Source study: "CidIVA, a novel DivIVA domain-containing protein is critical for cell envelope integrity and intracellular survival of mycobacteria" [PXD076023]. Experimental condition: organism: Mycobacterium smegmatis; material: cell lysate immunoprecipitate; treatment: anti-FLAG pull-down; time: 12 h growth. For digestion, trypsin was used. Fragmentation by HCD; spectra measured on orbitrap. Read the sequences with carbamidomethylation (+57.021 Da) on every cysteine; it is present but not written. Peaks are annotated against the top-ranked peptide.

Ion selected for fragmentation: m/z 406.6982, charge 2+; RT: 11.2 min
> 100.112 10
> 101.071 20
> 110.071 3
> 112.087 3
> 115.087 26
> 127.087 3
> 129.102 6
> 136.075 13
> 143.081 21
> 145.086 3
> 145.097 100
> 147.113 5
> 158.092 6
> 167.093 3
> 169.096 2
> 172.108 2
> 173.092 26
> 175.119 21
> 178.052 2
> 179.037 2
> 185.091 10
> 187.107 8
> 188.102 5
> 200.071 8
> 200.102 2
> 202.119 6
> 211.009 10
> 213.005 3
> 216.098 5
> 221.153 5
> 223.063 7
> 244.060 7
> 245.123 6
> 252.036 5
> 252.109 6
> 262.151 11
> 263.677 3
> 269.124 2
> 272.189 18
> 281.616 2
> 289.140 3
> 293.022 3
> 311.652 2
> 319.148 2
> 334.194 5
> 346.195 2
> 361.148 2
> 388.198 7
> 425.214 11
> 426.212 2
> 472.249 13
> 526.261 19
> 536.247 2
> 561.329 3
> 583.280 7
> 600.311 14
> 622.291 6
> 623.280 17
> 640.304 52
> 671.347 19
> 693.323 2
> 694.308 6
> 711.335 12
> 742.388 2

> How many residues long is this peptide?
The peptide has 7 residues.

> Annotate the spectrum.
175.119 is y1, 262.151 is y2, 425.214 is y3, 526.261 is y4, 640.304 is y5, 711.335 is y6, 173.092 is b2, 158.092 is y1-NH3, 245.123 is y2-NH3, 622.291 is y5-H2O, 623.280 is y5-NH3, 311.652 is y5-H2O++, 694.308 is y6-NH3, 269.124 is b3-H2O, 145.097 is a2, 188.102 is internal NT-CO, 216.098 is internal NT, 112.087 is Imm-R-NH3, 136.075 is Imm-Y

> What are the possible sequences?
TANTYSR
Estimated confidence: 0.99
Next best: none
Likely interfering peptide: AAAQERPA, charge 2, m/z 407.21; its peaks: 143.081 is b2, 187.107 is y2, 472.249 is y4, 600.311 is y5, 671.347 is y6, 742.388 is y7